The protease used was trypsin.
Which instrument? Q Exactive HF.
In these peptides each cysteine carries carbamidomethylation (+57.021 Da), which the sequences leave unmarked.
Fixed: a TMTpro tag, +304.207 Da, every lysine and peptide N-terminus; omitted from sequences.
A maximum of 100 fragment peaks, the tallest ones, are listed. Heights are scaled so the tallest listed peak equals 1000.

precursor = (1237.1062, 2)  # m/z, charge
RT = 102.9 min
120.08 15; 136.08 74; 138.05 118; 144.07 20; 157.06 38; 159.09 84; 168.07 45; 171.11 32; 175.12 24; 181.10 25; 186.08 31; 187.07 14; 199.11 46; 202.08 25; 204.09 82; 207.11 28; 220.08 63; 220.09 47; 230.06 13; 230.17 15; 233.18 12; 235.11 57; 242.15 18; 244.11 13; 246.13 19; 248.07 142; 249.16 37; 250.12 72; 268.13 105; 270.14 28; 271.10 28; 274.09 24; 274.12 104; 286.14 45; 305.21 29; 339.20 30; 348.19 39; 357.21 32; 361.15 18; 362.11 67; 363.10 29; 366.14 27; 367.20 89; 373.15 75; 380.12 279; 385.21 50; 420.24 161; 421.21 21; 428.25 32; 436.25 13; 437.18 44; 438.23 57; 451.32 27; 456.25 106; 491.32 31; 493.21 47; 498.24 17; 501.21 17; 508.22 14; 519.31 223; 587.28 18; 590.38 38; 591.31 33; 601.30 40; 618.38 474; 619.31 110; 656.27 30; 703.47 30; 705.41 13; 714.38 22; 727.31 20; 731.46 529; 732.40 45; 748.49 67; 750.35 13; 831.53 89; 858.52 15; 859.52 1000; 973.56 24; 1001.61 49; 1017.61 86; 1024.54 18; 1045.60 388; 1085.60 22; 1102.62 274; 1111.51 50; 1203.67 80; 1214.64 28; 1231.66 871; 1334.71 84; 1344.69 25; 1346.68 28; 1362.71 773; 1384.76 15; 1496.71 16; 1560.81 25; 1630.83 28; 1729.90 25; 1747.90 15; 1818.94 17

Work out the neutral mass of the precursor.
2472.198 Da, calculated as (m/z − 1.00728) × 2.

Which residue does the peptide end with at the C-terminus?
Asparagine [N].

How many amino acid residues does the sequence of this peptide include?
Length: 19 residues.

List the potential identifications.
DVVLQWGEMPTSVAYICSN 0.99

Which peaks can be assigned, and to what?
imm(Y) 136.08, imm(W) 159.09, VA internal 171.11, PT-H2O internal 181.10, GE internal 187.07, PT internal 199.11, y2-H2O 202.08, AY-CO internal 207.11, CS-CO internal 220.08, y2 220.09, CS-H2O internal 230.06, AY internal 235.11, LQ internal 242.15, WG internal 244.11, IC-CO internal 246.13, CS internal 248.07, PTS-H2O internal 268.13, IC internal 274.12, PTS internal 286.14, whole tag 305.21, AYI internal 348.19, ICS internal 361.15, y3-H2O 362.11, y3-NH3 363.10, WGE internal 373.15, y3 380.12, PTSV internal 385.21, b1 420.24, SVAY internal 421.21, YIC internal 437.18, PTSVA internal 456.25, a2 491.32, y4 493.21, QWGE internal 501.21, AYIC internal 508.22, b2 519.31, a3 590.38, b3 618.38, PTSVAY internal 619.31, y5 656.27, a4 703.47, y6 727.31, b4 731.46, a5 831.53, b5 859.52, a6 1017.61, b6 1045.60, b7-NH3 1085.60, b7 1102.62, y10 1111.51, a8 1203.67, b8-NH3 1214.64, b8 1231.66, a9 1334.71, b9-H2O 1344.69, b9 1362.71, b11 1560.81

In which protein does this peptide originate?
Misshapen-like kinase 1 (Mink1, F1LP90), residues 1250 to 1268; it is shared, with other genes numbering 1.

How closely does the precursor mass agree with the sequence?
With a calculated m/z of 1237.1068, the error comes to -0.5 ppm.

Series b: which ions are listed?
b1, b2, b3, b4, b5, b6, b7, b8, b9 and b11.

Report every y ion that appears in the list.
y2, y3, y4, y5, y6 and y10.